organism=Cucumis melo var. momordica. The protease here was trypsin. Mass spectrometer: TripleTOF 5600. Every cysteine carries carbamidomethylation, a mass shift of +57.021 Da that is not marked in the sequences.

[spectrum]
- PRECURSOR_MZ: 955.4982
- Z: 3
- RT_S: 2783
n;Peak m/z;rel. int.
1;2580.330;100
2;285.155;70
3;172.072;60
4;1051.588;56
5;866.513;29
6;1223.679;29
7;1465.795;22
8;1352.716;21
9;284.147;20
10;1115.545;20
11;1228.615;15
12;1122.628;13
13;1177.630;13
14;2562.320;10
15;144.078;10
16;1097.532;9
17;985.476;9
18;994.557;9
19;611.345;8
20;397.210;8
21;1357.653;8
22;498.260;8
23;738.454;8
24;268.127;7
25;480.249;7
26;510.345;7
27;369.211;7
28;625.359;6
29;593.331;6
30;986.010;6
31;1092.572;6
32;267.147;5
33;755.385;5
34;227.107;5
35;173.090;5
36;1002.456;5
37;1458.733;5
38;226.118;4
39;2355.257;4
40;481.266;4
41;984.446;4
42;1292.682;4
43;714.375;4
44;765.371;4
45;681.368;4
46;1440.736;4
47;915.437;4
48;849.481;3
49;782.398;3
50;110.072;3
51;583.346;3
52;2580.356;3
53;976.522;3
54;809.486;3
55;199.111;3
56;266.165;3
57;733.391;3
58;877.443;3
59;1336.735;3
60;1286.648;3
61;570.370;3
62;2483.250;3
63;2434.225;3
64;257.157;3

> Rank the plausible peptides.
NGLPEGLTLGSCSILETAGQGALDLLHK
Confidence in the match: 99%
Close rivals: nothing close

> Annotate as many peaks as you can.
{"imm. H": 110.072, "a2": 144.078, "b2": 172.072, "int TA": 173.090, "a3": 257.157, "b3-H2O": 267.147, "b3-NH3": 268.127, "b3": 285.155, "int GLPE": 397.210, "y4": 510.345, "y5": 625.359, "b7": 681.368, "y14++": 733.391, "y6": 738.454, "b8-NH3": 765.371, "b8": 782.398, "y7": 809.486, "y8-NH3": 849.481, "y8": 866.513, "y9": 994.557, "y10": 1051.588, "y21++": 1092.572, "y11": 1122.628, "y23++": 1177.630, "y12": 1223.679, "y13": 1352.716, "y14": 1465.795, "y24": 2483.250, "y25-H2O": 2562.320, "y25": 2580.330}